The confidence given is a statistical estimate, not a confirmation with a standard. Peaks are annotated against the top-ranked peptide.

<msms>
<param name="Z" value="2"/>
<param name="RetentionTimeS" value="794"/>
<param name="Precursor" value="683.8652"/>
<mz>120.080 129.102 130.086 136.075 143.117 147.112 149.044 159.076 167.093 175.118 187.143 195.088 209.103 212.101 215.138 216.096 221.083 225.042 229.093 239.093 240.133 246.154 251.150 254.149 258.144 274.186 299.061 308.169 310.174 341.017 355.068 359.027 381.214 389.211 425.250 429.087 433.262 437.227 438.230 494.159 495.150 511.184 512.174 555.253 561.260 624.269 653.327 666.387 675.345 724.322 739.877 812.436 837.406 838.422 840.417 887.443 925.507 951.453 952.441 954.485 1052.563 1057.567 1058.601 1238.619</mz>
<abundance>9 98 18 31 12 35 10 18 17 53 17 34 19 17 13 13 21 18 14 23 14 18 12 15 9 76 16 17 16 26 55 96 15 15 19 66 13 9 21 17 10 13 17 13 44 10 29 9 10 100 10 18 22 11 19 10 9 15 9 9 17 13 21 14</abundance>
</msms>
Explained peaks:
y1-H2O 129.102
y1-NH3 130.086
imm Y 136.075
y1 147.112
b2-H2O 240.133
b2 258.144
y2 310.174
y3 381.214
p-NH3^2 675.345
b8 887.443
y11 1238.619
Interpretation: KEAAE[Carbamidomethyl]STLVAYK
Reliability: speculative
Not ruled out: KE[Carbamidomethyl]AAESTLVAYK [speculative]
The peaks do not settle the modification site.
Observed mass: 1365.716 Da

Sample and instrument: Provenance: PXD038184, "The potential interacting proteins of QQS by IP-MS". Biological source: Arabidopsis thaliana. The sample: material: anthers; time: flower stage 12-15; extract: immunoprecipitate. Cleaved with trypsin. Fragmentation: HCD; instrument: LTQ.